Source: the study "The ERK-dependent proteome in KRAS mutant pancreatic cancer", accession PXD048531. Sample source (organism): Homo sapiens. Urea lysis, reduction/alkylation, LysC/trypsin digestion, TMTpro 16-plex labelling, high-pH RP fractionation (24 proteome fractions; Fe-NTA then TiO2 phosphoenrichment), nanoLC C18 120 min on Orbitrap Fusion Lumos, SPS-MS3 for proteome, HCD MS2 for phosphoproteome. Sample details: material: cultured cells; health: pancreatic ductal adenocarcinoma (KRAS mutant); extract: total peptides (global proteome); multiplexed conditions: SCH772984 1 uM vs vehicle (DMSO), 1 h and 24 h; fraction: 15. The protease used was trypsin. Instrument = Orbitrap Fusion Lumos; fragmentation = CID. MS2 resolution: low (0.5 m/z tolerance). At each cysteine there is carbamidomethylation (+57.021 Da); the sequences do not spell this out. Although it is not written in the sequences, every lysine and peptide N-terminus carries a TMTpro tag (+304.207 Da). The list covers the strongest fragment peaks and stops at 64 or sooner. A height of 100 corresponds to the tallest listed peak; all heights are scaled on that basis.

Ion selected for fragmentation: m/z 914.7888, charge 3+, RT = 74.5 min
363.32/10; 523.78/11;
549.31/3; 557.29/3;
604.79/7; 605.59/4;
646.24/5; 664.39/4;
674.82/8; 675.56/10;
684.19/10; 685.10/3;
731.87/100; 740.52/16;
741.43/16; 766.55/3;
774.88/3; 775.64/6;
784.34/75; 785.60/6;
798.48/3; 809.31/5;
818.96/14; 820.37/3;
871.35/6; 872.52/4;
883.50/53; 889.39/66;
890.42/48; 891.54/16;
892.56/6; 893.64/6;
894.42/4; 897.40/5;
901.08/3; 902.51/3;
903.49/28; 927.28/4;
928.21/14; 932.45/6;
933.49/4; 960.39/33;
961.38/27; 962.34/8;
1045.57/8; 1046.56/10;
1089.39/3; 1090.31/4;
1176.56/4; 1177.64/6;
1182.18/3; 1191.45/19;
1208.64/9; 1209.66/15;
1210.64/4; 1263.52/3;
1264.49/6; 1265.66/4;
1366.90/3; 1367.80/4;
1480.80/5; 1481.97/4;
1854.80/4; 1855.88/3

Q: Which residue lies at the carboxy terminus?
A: Residue: arginine (R).

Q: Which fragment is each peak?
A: y3 (363.32), b7^2+ (523.78), y5 (549.31), y6-H2O (646.24), y6 (664.39), b10^2+ (684.19), b11-H2O^2+ (731.87), b11^2+ (740.52), b12-H2O^2+ (774.88), b12^2+ (784.34), y8-H2O (871.35), y8-H2O M+1 (872.52), y8 (889.39), y8 M+1 (890.42), b6 (932.45), b6 M+1 (933.49), y9 (960.39), b7 (1045.57), y10 (1089.39), y11 (1176.56), b8 (1208.64), y12 (1263.52), b9 (1265.66)

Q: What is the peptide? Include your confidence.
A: NNQSALLYGTLSSEAPQDGESTR 99%

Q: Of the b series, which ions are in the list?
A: b6, b7, b8, b9, b10, b11 and b12.

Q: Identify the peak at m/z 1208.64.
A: m/z 1208.64 is assigned as b8, that is, the first 8 residues (NNQSALLY), charge 1+.

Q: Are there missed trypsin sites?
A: The peptide contains none.